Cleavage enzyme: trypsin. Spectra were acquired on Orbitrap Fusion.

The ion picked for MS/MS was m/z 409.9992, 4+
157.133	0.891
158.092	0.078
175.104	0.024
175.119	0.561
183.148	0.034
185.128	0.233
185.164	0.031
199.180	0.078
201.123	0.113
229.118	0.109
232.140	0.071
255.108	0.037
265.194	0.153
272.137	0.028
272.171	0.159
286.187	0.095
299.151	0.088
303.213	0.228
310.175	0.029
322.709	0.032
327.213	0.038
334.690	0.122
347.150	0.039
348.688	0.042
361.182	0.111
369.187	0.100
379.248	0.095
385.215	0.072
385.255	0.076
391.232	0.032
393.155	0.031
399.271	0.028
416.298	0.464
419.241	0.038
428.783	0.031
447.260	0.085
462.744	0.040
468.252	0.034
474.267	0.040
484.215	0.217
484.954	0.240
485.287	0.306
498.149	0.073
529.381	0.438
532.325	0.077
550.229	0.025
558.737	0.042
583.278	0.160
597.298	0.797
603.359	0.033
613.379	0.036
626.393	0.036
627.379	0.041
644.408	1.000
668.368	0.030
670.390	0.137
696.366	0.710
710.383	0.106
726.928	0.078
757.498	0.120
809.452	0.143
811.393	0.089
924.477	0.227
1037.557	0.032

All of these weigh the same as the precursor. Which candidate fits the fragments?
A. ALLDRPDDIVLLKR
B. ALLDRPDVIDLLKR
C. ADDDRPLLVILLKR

Candidate B, ALLDRPDVIDLLKR.

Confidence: near certain, 99%
Peak labels: 175.119 is y1; 303.213 is y2; 416.298 is y3; 529.381 is y4; 265.194 is y4²⁺; 644.408 is y5; 322.709 is y5²⁺; 757.498 is y6; 379.248 is y6²⁺; 428.783 is y7²⁺; 670.390 is y11²⁺; 447.260 is y11³⁺; 726.928 is y12²⁺; 484.954 is y12³⁺; 185.128 is b2; 158.092 is y1-NH3; 399.271 is y3-NH3; 626.393 is y5-H2O; 627.379 is y5-NH3; 157.133 is a2; 201.123 is int LD-CO; 229.118 is int LD; 272.137 is int DR; 369.187 is int DRP; 468.252 is int RPDV; 484.215 is int DRPD; 485.287 is y12³⁺ iso1